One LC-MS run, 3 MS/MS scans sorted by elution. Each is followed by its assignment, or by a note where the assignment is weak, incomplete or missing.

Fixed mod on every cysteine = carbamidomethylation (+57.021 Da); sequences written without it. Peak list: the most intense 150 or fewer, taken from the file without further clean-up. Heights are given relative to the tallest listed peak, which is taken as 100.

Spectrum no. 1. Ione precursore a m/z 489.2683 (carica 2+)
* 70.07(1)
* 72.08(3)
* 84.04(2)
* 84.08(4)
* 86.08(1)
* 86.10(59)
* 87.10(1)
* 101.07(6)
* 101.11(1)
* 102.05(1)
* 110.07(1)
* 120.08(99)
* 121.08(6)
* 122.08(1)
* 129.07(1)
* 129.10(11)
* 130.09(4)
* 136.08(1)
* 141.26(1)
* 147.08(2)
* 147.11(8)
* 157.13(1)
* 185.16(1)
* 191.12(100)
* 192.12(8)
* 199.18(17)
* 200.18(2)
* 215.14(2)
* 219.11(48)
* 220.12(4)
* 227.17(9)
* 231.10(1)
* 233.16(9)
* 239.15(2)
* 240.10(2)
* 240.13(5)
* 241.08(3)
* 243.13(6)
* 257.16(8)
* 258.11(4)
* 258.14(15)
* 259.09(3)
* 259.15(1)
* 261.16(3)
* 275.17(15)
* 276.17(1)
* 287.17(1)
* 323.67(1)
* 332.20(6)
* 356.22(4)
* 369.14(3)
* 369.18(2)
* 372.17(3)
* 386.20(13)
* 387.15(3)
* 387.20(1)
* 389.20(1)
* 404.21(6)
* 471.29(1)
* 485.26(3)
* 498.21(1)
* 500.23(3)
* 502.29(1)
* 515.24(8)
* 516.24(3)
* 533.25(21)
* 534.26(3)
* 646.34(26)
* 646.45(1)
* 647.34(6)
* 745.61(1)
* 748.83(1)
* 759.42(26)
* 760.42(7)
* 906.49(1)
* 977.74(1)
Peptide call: no confident match

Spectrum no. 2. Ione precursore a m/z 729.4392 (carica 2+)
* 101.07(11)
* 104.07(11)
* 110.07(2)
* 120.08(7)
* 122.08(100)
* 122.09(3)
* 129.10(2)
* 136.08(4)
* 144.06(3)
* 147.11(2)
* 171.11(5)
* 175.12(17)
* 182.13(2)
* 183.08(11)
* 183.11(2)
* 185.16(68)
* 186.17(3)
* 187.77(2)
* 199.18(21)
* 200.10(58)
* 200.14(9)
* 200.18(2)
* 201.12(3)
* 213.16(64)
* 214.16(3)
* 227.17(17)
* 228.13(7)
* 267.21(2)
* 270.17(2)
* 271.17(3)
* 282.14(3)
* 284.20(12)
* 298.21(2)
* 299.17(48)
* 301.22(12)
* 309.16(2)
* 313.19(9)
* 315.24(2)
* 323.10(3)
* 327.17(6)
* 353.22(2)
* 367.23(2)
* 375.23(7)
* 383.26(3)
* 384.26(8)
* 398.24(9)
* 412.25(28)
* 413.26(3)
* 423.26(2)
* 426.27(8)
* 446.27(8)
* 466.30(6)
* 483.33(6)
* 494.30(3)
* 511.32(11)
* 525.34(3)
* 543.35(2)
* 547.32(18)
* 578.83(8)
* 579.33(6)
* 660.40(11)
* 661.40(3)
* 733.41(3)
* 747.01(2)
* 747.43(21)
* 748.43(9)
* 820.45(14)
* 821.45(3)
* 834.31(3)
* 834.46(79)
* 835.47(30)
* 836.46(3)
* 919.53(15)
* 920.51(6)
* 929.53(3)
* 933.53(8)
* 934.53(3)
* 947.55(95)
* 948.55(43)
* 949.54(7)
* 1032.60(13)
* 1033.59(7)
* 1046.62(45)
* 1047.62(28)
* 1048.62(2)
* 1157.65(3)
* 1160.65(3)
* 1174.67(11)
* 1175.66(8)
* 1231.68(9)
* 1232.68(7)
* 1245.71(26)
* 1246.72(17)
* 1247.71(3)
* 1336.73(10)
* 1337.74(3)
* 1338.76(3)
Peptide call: LVAQVISSLTASLR
Estimated confidence: 90%
Modified residues: none; Elemental formula: C64H116N18O20
Peak labels:
101.07: immonium Q
171.11: internal VA
175.12: y1
183.11: internal IS-H2O
185.16: a2
186.17: a2 13C
200.10: internal AQ
200.14: internal QV-CO
201.12: internal IS
213.16: b2
214.16: b2 13C
228.13: internal QV
271.17: y2-NH3
284.20: b3
299.17: internal VAQ
375.23: y3
384.26: a4
398.24: internal VAQV
412.25: b4
413.26: b4 13C
446.27: y4
483.33: a5
494.30: b5-NH3
511.32: b5
547.32: y5
578.83: y11-H2O(2+)
579.33: y11-H2O(2+) 13C
660.40: y6
661.40: y6 13C
747.43: y7
748.43: y7 13C
834.46: y8
835.47: y8 13C
836.46: y8 13C2
929.53: y9-H2O
947.55: y9
948.55: y9 13C
1046.62: y10
1047.62: y10 13C
1048.62: y10 13C2
1157.65: y11-NH3
1174.67: y11
1245.71: y12
1246.72: y12 13C
1247.71: y12 13C2

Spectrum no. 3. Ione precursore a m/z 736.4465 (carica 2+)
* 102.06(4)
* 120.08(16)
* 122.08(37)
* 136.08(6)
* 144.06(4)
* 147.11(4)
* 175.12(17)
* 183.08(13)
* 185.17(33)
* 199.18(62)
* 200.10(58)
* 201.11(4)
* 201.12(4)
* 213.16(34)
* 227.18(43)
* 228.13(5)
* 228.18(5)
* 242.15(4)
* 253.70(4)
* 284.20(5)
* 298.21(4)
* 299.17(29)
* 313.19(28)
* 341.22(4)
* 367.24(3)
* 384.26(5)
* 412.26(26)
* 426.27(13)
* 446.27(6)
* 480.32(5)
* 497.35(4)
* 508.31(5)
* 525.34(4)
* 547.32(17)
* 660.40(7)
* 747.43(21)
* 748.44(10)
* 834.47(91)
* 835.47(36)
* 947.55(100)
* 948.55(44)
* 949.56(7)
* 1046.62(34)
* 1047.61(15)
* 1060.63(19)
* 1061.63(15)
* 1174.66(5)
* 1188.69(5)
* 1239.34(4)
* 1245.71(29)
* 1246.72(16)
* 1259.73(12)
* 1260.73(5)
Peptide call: LIAQVISSLTASLR
Estimated confidence: 80%
Next best: LVAQIISSLTASLR (confidence 10%)
Peak labels (first sequence):
175.12: y1
185.17: internal VI-CO
199.18: a2
200.10: internal AQ
201.11: internal AQ 13C
201.12: internal IS
213.16: internal VI
227.18: b2
228.13: internal QV
228.18: b2 13C
298.21: b3
299.17: internal AQV
313.19: internal IAQ
341.22: internal QVI
412.26: internal IAQV
426.27: b4
446.27: y4
497.35: a5
508.31: b5-NH3
525.34: b5
547.32: y5
660.40: y6
747.43: y7
748.44: y7 13C
834.47: y8
835.47: y8 13C
947.55: y9
948.55: y9 13C
949.56: y9 13C2
1046.62: y10
1245.71: y12
1246.72: y12 13C

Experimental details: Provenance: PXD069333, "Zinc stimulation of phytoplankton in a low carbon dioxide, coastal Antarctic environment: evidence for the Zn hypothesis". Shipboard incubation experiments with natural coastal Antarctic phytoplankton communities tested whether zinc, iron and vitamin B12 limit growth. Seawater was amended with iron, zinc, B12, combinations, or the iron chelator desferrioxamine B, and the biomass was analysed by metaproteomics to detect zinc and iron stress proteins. Conditions of this sample: organism: marine phytoplankton community (marine metagenome); material: seawater particulate biomass on GFF filter; setting: coastal Antarctic surface ocean, shipboard incubation; treatment: iron + zinc. Digestion of the proteins employed trypsin. Mass spectrometer: Orbitrap Fusion.